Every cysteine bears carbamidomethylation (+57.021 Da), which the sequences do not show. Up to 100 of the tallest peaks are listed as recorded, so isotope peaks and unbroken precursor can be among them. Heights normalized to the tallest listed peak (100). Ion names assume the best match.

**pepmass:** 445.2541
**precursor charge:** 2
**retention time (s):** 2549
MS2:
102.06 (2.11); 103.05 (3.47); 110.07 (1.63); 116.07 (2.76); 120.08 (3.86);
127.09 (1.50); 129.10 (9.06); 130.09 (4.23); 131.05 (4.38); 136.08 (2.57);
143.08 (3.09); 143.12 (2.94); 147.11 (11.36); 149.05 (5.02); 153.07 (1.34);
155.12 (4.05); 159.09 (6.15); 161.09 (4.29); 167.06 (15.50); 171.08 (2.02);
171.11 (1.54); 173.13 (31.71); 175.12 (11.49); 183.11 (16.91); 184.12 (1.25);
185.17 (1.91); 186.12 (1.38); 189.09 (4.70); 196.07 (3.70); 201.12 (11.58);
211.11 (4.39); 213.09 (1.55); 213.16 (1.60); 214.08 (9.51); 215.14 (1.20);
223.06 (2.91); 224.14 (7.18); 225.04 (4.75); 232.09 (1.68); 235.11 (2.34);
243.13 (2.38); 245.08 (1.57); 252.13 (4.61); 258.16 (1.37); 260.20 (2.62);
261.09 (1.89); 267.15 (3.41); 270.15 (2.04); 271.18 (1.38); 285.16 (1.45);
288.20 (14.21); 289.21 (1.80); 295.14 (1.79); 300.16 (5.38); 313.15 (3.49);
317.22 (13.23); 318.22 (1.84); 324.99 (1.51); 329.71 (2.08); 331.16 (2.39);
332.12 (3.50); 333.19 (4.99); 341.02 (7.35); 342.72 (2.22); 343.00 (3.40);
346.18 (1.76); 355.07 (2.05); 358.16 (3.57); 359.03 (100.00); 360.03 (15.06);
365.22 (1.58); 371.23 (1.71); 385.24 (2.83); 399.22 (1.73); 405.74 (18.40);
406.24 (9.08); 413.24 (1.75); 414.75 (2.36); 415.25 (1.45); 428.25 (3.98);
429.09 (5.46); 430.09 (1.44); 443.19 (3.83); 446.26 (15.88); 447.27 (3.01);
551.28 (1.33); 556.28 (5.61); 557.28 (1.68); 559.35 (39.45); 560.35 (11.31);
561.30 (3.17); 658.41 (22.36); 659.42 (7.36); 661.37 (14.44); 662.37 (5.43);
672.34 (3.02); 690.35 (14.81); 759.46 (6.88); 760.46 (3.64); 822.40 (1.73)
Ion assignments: y5 (559.35), y6 (658.41), y3 (317.22), y1 (147.11), y5 isotope (560.35), b2-18 (214.08), y1-18 (129.10), y6 isotope (659.42), y7 (759.46), internal LEG (300.16), b1 (131.05), y1-17 (130.09), y4-18 (428.25), b3-18 (313.15), a1 (103.05), y2 (260.20), b3 (331.16), immonium E (102.06), y6(2+) (329.71), y3 isotope (318.22), internal LEGL (413.24), internal VLEG (399.22), y7-18(2+) (371.23), b2 (232.09)
Candidates, best first: {"(carb)-STVLEGLK": 0.85, "something else": 0.15}
Modified residues: carbamylation on the N-terminus | Chemical formula: C38H68N10O14 | Precursor error: +2.2 ppm | Bonds covered: 6 of 7 | Neutral mass: 888.494 Da | Residues the ladder does not order: L4-E5

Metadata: Taxonomy: Arabidopsis thaliana. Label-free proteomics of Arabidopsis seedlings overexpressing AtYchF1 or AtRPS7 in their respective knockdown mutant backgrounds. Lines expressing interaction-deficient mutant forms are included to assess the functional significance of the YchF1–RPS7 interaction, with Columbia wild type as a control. Protein cleavage by trypsin. Recorded with HCD fragmentation (instrument: Orbitrap Fusion Lumos).